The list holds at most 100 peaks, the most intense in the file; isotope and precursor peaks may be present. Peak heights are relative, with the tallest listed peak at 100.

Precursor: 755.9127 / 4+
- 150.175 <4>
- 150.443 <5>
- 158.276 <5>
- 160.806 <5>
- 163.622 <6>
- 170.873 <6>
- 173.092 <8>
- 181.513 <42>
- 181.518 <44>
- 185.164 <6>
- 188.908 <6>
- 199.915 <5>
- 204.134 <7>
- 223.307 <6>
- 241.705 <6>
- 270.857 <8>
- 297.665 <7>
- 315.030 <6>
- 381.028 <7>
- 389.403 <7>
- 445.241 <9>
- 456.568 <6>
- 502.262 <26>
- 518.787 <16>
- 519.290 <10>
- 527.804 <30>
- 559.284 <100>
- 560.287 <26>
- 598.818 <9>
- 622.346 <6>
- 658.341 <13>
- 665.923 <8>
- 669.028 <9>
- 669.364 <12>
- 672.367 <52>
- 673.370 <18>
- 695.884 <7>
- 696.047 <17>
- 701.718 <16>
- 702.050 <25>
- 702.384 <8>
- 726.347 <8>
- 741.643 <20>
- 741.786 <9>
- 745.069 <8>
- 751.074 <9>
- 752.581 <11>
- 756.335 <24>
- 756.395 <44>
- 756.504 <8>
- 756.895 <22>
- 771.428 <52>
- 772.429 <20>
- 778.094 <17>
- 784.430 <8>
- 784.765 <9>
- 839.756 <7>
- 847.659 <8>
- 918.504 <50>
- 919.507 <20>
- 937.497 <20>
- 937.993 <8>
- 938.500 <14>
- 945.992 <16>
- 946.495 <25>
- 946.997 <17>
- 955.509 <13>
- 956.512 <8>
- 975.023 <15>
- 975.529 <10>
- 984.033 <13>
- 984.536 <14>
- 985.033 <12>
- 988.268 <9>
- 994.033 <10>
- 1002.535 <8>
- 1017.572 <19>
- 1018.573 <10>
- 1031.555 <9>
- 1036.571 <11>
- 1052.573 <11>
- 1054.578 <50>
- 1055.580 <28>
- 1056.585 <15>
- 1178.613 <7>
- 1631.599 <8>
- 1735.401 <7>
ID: KSEEIALPSVPGSLPADAQIVFVLGGPGSGK
Estimated confidence: probable
PTMs: none
Elemental formula: C136H222N34O43
Calculated monoisotopic mass: 3019.6230 Da
Matched intensity: 55%
Bonds covered: 13 of 30
Taxon: Chlamydomonas reinhardtii
Residues the ladder does not order: K1-E3, E4-A6, P8-S9, P11-Q19, F22-V23, P27-S29, G30-K31
Annotation: 559.284 y_7, 672.367 y_8, 771.428 b_7, 918.504 y_10, 1054.578 b_10, 1055.580 b_10 isotope, 502.262 y_6, 560.287 y_7 isotope, 946.495 b_19++ isotope, 772.429 b_7 isotope, 919.507 y_10 isotope, 937.497 b_9-H2O, 1017.572 y_11, 673.370 y_8 isotope, 946.997 b_19++ 2nd isotope, 518.787 b_10-H2O++, 945.992 b_19++, 1056.585 b_10 2nd isotope, 975.023 y_21-H2O++, 984.536 y_21++ isotope, 938.500 b_9-H2O isotope, 658.341 b_6, 955.509 b_9, 984.033 y_21++, 985.033 y_21++ 2nd isotope, 1036.571 b_10-H2O, 975.529 y_21-H2O++ isotope, 1018.573 y_11 isotope, 519.290 b_10-H2O++ isotope, 445.241 y_5, 956.512 b_9 isotope, 1002.535 b_20++, 173.092 b_3++, 695.884 b_14-H2O++, 204.134 y_2

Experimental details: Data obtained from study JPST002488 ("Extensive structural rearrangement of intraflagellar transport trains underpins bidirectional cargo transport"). The sample under study is from Chlamydomonas reinhardtii. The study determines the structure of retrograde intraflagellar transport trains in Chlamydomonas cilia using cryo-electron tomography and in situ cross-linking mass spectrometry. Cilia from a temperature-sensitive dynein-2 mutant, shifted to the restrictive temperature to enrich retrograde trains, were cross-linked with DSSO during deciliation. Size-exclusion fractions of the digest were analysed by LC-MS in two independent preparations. Recorded for this sample: strain: CC-4422 (dhc1b-3, mt+); genotype: dhc1b-3 temperature-sensitive dynein-2 heavy chain mutant; material: cilia; treatment: 34 °C for 10 hours, in situ DSSO cross-linking; medium: Tris-acetate-phosphate (TAP); extract: DSSO cross-linked peptides, size exclusion chromatography fraction; fraction: SEC B2. Digestion was done with trypsin. Spectra from Orbitrap Eclipse.